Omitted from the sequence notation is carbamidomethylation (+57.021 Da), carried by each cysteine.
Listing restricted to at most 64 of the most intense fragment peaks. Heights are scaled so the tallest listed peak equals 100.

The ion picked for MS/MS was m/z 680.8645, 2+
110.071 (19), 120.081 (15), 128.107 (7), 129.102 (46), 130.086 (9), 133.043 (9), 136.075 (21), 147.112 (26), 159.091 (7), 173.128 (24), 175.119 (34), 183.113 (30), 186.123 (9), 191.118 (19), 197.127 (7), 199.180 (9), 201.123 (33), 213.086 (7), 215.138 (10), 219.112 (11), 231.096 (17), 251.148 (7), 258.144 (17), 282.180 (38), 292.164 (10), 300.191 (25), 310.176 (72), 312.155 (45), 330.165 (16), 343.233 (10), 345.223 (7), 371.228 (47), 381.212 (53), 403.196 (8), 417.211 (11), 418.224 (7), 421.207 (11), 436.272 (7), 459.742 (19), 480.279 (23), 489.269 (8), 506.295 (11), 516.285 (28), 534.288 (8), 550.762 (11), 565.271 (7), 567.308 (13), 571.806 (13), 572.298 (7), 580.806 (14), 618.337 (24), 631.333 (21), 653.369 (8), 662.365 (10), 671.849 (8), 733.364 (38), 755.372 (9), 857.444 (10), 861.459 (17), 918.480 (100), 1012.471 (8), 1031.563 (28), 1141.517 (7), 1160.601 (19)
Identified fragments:
  175.119 y1
  345.223 y3
  618.337 y5
  733.364 y6
  861.459 y7
  918.480 y8
  459.742 y8²⁺
  1031.563 y9
  516.285 y9²⁺
  1160.601 y10
  580.806 y10²⁺
  631.333 y11²⁺
  201.123 b2
  330.165 b3
  571.806 y10-H2O²⁺
  572.298 y10-NH3²⁺
  183.113 b2-H2O
  312.155 b3-H2O
  173.128 a2
  186.123 internal GK
  213.086 internal TE-H2O
  231.096 internal TE
  133.043 C(cam) immonium
Putative peptide: VTEIGKDCIGLR
Match confidence: very high, 99%
Mods: only the fixed ones
Chemical formula: C57H101N17O19S
Monoisotopic mass: 1359.7180 Da
Backbone bonds with an ion: 9 of 11
Observed mass: 1359.714 Da
Residues the ladder does not order: C8-I9, G10-L11

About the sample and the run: The biological material was derived from Dreissena rostriformis bugensis. Proteolysis: trypsin. MS/MS acquired on Q Exactive HF-X.